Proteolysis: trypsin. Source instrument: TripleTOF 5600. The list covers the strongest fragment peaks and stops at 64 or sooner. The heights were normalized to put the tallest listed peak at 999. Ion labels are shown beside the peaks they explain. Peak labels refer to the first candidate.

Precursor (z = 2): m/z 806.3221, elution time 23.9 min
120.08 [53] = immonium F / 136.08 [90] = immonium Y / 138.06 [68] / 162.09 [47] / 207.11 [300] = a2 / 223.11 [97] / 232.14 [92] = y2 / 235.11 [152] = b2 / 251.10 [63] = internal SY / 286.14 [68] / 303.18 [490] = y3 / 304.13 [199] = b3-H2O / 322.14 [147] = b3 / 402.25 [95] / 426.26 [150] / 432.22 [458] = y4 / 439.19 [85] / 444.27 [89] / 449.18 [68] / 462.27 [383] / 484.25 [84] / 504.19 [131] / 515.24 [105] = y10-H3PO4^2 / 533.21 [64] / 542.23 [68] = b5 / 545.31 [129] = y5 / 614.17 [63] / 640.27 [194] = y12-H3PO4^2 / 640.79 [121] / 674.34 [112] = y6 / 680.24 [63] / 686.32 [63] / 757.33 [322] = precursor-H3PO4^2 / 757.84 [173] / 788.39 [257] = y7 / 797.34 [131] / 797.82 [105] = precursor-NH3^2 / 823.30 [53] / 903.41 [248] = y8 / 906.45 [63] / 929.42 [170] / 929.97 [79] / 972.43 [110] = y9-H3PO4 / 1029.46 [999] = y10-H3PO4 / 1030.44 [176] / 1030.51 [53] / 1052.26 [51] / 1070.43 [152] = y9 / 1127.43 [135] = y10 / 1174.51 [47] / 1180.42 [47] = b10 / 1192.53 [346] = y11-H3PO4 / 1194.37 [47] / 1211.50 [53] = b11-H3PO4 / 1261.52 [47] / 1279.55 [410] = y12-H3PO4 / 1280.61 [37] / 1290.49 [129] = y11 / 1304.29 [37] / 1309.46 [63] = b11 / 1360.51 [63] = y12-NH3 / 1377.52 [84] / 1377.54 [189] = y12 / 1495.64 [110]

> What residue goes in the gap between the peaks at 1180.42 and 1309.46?
gap=129.04; residue=glutamate (E); residue mass=129.04

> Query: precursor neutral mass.
The calculation (m/z − 1.00728) × 2 returns 1610.630 Da.

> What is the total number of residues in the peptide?
Number of residues: 14.

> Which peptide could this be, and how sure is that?
SFSYGS(ph)DNELEAGR [0.99]

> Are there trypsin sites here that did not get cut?
No site was missed.

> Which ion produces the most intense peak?
The peak at m/z 1029.46 is y10-H3PO4: the last 10 residues (GSDNELEAGR), charge 1+ after loss of phosphoric acid.

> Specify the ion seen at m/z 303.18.
That peak, m/z 303.18, is y3: the last 3 residues (AGR), charge 1+.

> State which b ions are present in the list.
b2, b3, b5, b10 and b11.